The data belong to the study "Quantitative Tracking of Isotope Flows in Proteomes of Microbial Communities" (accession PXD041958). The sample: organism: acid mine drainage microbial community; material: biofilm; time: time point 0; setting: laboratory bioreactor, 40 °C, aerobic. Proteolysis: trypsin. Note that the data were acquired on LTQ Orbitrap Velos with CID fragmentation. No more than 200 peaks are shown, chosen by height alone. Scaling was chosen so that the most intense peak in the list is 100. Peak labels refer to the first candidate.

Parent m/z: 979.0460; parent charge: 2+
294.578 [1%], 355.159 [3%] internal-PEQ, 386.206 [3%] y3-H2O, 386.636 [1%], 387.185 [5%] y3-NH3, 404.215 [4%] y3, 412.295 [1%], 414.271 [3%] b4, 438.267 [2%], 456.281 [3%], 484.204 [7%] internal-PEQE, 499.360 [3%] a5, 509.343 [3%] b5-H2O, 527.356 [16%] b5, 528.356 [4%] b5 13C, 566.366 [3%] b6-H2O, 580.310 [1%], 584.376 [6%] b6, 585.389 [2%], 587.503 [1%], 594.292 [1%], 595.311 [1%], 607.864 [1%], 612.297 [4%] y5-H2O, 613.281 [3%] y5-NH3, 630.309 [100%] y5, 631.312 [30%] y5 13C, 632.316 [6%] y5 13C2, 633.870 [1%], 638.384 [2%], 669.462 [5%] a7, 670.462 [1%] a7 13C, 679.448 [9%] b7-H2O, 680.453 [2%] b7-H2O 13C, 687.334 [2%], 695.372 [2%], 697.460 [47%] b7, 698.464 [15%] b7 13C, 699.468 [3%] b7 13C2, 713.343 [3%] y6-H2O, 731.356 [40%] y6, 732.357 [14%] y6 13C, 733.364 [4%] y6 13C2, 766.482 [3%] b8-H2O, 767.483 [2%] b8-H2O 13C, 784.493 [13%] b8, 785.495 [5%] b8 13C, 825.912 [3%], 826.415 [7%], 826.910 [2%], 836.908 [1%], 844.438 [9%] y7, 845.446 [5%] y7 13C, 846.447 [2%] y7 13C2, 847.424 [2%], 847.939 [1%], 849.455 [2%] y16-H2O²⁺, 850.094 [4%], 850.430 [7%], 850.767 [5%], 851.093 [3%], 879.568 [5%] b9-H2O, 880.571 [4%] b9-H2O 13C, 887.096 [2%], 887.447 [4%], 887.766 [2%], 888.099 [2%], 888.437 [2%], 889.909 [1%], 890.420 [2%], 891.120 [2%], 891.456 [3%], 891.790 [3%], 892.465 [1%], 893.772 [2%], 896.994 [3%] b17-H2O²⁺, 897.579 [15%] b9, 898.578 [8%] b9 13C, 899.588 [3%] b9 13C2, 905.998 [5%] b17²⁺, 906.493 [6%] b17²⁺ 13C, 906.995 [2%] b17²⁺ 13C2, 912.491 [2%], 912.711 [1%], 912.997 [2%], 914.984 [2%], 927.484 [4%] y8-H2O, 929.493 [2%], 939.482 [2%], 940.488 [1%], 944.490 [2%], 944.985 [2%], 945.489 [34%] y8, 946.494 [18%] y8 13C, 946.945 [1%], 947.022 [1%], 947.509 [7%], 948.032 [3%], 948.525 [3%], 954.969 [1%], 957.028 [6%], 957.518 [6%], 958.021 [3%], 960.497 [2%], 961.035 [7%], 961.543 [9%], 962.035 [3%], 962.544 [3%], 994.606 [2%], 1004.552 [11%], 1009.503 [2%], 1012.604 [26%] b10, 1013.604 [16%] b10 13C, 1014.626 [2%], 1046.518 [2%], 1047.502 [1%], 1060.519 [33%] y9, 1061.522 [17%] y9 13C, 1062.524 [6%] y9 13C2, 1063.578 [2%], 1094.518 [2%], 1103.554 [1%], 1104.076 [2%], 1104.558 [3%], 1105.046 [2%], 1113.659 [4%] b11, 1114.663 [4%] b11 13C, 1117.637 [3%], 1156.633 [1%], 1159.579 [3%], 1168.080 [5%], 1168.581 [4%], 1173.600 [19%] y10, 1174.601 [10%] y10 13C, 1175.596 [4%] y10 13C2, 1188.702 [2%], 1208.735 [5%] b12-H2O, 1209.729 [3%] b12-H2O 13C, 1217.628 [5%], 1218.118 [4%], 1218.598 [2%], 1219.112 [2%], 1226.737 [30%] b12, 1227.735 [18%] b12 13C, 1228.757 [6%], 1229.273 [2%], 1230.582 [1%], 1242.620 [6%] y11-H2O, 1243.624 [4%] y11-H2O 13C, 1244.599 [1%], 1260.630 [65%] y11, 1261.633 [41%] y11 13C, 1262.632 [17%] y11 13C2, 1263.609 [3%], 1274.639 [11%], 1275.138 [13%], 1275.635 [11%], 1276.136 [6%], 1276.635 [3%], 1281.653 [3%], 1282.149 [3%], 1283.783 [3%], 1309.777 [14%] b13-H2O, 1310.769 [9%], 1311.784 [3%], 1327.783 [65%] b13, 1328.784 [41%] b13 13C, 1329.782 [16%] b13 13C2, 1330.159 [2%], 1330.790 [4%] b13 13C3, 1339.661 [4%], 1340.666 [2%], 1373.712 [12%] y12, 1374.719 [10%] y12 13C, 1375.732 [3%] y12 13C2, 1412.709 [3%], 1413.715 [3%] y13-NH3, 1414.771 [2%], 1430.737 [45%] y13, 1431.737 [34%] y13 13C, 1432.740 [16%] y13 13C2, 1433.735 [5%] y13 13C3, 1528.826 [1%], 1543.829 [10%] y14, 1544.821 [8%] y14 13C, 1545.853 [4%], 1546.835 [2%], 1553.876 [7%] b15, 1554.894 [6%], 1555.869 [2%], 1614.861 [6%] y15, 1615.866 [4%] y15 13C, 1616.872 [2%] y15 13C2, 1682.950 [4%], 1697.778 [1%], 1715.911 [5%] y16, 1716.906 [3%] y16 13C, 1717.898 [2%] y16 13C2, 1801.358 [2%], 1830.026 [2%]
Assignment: KLTALGISIDTLTPEQEK 0.99
Chemical formula: C86H149N21O30; Theoretical neutral mass: 1956.0779 Da; Mass error: -0.2 ppm; Explained intensity: 77%; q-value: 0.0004; Order not shown by the fragments: K1-L2, P14-E15, Q16-E17